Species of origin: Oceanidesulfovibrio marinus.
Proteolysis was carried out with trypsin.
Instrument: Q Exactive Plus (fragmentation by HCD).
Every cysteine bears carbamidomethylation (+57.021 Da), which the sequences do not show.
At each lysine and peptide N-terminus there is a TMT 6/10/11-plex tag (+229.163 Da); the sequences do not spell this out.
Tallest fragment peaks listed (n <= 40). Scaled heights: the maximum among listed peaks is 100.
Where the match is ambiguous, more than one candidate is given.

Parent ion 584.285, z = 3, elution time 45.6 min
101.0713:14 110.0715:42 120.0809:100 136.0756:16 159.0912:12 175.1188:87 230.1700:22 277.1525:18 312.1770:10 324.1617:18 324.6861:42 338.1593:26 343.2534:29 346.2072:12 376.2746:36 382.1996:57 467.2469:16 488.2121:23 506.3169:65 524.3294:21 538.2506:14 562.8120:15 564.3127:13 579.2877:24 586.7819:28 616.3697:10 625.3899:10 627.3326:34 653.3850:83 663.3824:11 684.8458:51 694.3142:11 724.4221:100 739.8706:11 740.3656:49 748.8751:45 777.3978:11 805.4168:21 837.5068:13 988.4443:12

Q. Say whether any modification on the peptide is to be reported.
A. Modifications to report: none.

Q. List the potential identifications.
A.
- RFDDFFDQFER (0.99)

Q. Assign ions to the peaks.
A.
| m/z | ion |
|---|---|
| 101.0713 | imm(Q) |
| 120.0809 | imm(F) |
| 175.1188 | y1 |
| 230.1700 | whole tag |
| 324.6861 | b3++ |
| 382.1996 | b4++ |
| 579.2877 | y4 |
| 586.7819 | b7++ |
| 694.3142 | y5 |
| 988.4443 | y7 |

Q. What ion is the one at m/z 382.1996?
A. The identity of the m/z 382.1996 peak is b4++: the first 4 residues (RFDD), charge 2+.

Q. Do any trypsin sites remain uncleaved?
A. Yes: after R1 (1 in all).

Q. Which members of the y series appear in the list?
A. y1, y4, y5 and y7.